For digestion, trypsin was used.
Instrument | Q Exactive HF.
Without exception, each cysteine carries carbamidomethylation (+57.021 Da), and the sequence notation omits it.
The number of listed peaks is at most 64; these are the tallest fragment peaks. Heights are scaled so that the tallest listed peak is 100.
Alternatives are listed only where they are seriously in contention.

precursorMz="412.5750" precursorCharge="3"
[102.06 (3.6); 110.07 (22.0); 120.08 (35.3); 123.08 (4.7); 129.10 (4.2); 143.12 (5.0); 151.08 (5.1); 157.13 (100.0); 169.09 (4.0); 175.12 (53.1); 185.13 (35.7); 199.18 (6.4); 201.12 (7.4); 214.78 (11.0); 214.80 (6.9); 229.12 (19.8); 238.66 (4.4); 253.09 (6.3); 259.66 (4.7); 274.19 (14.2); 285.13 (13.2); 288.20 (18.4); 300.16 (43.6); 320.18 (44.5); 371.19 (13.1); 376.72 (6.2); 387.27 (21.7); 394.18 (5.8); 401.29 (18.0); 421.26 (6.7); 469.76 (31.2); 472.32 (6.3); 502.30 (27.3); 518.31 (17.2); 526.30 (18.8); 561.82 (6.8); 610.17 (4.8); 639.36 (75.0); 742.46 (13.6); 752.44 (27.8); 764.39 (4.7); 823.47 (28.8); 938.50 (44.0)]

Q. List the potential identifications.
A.
1) IAIDAIHDLVR (99%)

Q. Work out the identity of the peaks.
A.
110.07  imm. H
157.13  a2
175.12  y1
185.13  b2
201.12  int ID-CO
229.12  int ID
253.09  int HD
274.19  y2
300.16  int AID
320.18  y5++
371.19  int AIDA
376.72  y6++
387.27  y3
469.76  y8++
502.30  y4
526.30  y9++
561.82  y10++
639.36  y5
752.44  y6
823.47  y7
938.50  y8

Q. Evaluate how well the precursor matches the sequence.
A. Since the calculated m/z is 412.5751, the error works out to -0.2 ppm.

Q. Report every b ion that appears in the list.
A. b2.